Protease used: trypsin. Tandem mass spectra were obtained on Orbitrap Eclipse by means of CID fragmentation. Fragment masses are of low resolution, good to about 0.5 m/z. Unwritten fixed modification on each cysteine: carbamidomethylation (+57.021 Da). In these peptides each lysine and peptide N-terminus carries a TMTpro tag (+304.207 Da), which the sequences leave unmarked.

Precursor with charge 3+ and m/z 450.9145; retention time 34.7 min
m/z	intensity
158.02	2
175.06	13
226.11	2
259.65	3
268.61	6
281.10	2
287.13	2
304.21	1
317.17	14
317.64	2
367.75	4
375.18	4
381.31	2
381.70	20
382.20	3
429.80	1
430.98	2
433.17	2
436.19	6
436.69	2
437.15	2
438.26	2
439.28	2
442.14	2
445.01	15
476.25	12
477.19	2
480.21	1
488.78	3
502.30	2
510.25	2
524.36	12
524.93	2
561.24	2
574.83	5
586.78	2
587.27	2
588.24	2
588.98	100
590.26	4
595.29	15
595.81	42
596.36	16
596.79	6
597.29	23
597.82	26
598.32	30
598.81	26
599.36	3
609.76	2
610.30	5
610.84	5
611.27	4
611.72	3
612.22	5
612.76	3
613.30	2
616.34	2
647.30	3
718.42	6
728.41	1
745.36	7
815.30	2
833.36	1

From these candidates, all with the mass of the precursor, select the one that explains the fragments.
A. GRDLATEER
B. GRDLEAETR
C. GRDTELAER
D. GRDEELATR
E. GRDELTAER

Option E: GRDELTAER. Count the b and y ions that match: 9 for A, 8 for B, 11 for C, 8 for D and 13 for E.

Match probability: 0.99
Fragment annotation:
* 175.06 = y1+
* 375.18 = y3+
* 476.25 = y4+
* 718.42 = y6+
* 833.36 = y7+
* 259.65 = b2++
* 317.17 = b3++
* 381.70 = b4++
* 438.26 = b5++
* 488.78 = b6++
* 524.36 = b7++
* 588.98 = b8++
* 745.36 = b4-NH3+
* 445.01 = precursor-H2O+++
* 477.19 = y4+ isotope